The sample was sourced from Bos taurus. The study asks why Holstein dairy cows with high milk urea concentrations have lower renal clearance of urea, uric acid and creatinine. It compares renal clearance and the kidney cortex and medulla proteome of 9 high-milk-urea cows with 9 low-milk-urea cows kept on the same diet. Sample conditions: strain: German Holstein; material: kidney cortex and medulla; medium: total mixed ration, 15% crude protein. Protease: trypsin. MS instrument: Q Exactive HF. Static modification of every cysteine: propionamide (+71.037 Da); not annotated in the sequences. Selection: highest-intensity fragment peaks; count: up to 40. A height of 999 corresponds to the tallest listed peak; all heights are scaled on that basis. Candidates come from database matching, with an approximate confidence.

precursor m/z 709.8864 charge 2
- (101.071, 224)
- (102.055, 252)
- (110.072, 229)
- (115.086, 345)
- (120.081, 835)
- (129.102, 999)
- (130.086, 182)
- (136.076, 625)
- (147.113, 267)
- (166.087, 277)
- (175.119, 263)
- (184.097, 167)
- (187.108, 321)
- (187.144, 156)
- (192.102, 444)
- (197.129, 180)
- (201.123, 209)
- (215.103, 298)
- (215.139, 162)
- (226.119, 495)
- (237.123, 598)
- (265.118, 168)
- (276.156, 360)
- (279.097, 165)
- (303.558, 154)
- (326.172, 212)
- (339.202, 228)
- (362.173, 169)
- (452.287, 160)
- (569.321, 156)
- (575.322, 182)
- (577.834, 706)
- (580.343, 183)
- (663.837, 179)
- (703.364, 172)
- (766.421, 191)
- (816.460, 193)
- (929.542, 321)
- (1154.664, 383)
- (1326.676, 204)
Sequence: YTPQLLQWLKE [99%]
Formula: C68H103N15O18 | Precursor error: -1.6 ppm | Share of listed intensity explained: 44% | Bonds covered: 7 of 10 | Source protein: Delta-aminolevulinic acid dehydratase (ALAD, Q58DK5) | Peptide ends: one end was not made by the enzyme | Order not shown by the fragments: Y1-T2, W8-L9, K10-E11
Marked peaks: 101.071 imm Q; 102.055 imm E; 136.076 imm Y; 237.123 a2; 265.118 b2; 276.156 y2; 339.202 int PQL; 362.173 b3; 452.287 int PQLL; 569.321 y9-NH3++; 575.322 y4; 577.834 y9++; 580.343 int PQLLQ; 703.364 y5; 766.421 int PQLLQW; 816.460 y6; 929.542 y7; 1154.664 y9